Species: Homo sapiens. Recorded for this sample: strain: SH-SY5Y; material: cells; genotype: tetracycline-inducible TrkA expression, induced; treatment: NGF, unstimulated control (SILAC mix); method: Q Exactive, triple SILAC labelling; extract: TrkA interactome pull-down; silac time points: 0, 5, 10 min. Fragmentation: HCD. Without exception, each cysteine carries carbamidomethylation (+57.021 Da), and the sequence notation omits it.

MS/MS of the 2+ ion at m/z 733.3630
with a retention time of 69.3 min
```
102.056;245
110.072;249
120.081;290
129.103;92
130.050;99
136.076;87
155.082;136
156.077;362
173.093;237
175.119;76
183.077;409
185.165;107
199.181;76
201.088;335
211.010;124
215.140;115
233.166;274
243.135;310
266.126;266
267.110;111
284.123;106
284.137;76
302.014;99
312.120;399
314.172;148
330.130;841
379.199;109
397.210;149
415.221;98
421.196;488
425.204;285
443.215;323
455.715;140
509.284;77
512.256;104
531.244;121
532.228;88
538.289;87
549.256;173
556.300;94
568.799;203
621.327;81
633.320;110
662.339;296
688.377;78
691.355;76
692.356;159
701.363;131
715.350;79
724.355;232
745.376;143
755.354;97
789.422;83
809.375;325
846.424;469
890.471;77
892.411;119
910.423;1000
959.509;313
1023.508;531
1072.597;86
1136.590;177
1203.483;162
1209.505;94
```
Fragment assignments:
ion	m/z
a1+	102.056
Imm-H	110.072
y1+	156.077
a2+	173.093
b2-H2O+	183.077
b2+	201.088
LT internal	215.140
EL internal	243.135
y2-H2O+	266.126
y2-NH3+	267.110
y2+	284.137
b3-H2O+	312.120
AEL internal	314.172
b3+	330.130
a4+	415.221
y3+	421.196
b4-H2O+	425.204
b4+	443.215
y7++	455.715
y8++	512.256
y4-H2O+	531.244
y4-NH3+	532.228
b5-H2O+	538.289
y4+	549.256
b5+	556.300
y9++	568.799
y10++	633.320
y5+	662.339
precursor-CH4SO++	701.363
precursor-H2O++	724.355
y6-CH4SO+	745.376
y6+	809.375
y7-CH4SO+	846.424
y7-H2O+	892.411
y7+	910.423
y8-CH4SO+	959.509
y8+	1023.508
y9-CH4SO+	1072.597
y9+	1136.590
Assignment: EAELLTM[Oxidation]LQHQH [99%]
Modifications: oxidation on M7; Theoretical neutral mass: 1464.7031 Da; Precursor mass error: +5.7 ppm; Intensity explained: 78%; Bond coverage: 10 of 11; Protein: High affinity nerve growth factor receptor (NTRK1, P04629); Position in protein: 560-571; Precursor neutral mass: 1464.711 Da